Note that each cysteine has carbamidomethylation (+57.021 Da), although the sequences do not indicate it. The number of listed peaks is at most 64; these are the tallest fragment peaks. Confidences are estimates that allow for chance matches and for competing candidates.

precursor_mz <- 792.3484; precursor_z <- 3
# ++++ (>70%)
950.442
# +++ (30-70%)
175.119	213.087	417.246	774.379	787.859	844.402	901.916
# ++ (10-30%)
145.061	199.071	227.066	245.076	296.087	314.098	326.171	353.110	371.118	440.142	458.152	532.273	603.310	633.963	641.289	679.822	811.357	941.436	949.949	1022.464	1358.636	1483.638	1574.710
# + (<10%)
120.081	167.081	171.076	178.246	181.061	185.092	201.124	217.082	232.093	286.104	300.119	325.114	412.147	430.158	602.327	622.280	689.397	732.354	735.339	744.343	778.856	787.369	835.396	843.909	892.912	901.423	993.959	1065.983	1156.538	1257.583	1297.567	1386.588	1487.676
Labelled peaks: none
Candidate sequences: not identified

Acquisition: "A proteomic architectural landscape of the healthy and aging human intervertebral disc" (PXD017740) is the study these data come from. The sample is from Homo sapiens. Sample conditions: material: intervertebral disc; extract: 4M guanidine hydrochloride extract, tryptic peptides; fraction: high pH reversed-phase fraction 2. Proteins were subjected to digestion with trypsin. Measured on Orbitrap Fusion Lumos (HCD).